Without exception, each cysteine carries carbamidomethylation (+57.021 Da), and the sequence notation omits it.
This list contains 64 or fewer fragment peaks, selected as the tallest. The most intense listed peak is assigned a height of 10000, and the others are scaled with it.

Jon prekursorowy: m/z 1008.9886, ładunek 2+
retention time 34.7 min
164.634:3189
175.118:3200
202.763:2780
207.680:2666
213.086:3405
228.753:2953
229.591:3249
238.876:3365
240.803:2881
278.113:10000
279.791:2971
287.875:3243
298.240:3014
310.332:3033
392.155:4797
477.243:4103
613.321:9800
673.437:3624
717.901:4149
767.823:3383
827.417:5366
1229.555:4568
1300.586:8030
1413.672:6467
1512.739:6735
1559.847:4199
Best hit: YNNIVIATDADVDGMHIR
Match probability: 99%
PTMs: none
Formula: C86H137N25O29S
Precursor mass error: -5.4 ppm
Cleavages seen: 9 of 17
Protein: DNA topoisomerase (ATP-hydrolyzing) (Fjoh_2473, A5FH12)
Position in protein: 479-496
Taxon: Flavobacterium johnsoniae
Identified fragments:
m/z 175.118: y1
m/z 278.113: b2
m/z 392.155: b3
m/z 613.321: y5
m/z 827.417: y7
m/z 1229.555: y11
m/z 1300.586: y12
m/z 1413.672: y13
m/z 1512.739: y14

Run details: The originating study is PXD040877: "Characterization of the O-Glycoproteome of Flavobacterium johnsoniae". The sample was sourced from Flavobacterium johnsoniae UW101. The sample: strain: UW101; material: soluble fraction; extract: SDS-PAGE gel bands, trypsin digest. The proteins had been digested by trypsin. Instrument of acquisition: Orbitrap Fusion Lumos.